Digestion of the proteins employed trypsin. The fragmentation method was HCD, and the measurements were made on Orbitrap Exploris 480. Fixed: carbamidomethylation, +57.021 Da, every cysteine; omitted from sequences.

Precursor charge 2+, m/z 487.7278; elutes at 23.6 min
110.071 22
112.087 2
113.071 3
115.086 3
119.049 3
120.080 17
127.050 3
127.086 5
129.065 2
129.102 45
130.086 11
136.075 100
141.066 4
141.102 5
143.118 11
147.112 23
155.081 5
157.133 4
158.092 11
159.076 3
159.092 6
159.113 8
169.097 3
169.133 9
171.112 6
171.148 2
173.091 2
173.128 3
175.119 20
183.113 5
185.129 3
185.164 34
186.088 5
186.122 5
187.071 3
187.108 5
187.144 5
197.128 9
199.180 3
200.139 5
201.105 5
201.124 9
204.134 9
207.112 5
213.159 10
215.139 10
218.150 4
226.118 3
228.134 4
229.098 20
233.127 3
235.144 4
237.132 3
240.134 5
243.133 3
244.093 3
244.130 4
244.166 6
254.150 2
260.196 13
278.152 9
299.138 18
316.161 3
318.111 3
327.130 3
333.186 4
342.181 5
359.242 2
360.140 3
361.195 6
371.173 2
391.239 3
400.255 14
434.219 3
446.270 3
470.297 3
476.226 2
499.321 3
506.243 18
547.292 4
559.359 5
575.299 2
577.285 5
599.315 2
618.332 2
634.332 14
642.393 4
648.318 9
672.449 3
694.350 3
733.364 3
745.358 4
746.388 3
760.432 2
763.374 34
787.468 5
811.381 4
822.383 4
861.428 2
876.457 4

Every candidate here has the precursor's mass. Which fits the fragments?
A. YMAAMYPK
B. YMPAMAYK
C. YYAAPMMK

C, namely YYAAPMMK.

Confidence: almost certain, 99%
Matched peaks: y1-H2O+ 129.102, y1-NH3+ 130.086, immonium Y 136.075, y1+ 147.112, int AAP 240.134, y2+ 278.152, a2+ 299.138, b2+ 327.130, int PMM 360.140, int AAPM 371.173, y4+ 506.243, y5+ 577.285, y6+ 648.318, y7+ 811.381